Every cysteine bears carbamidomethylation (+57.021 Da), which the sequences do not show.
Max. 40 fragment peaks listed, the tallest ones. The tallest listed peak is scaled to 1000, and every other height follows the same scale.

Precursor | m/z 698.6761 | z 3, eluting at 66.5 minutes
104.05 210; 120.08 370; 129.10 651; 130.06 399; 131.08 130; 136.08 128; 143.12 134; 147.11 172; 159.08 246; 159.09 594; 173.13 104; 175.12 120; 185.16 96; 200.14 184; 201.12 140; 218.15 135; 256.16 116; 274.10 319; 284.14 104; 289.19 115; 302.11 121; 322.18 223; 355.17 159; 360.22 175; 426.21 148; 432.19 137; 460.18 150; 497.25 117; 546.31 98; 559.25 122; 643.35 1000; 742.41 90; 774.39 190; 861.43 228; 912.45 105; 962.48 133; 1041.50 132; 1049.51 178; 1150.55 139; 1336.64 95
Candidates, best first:
* TGDWVAKWTSTSMPWAAAK, firm, 99%
Calculated monoisotopic mass: 2093.0040 Da
Precursor error: +1.2 ppm
Bonds covered: 16 of 18
Species: Homo sapiens
Peak identities: 104.05 immonium M | 129.10 y1-H2O | 131.08 a2 | 147.11 y1 | 159.08 b2 | 159.09 immonium W | 200.14 y2-H2O | 201.12 y2-NH3 | 218.15 y2 | 274.10 b3 | 284.14 int. PW | 289.19 y3 | 302.11 int. DW | 322.18 y6^2 | 355.17 int. PWA | 360.22 y4 | 426.21 int. PWAA | 432.19 a4 | 460.18 b4 | 497.25 int. PWAAA | 546.31 y5 | 559.25 b5 | 643.35 y6 | 774.39 y7 | 861.43 y8 | 962.48 y9 | 1049.51 y10 | 1150.55 y11 | 1336.64 y12

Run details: This sample is of Homo sapiens origin. Conditions of this sample: material: ejaculated spermatozoa. Protein digestion was performed with trypsin. Fragmentation | HCD.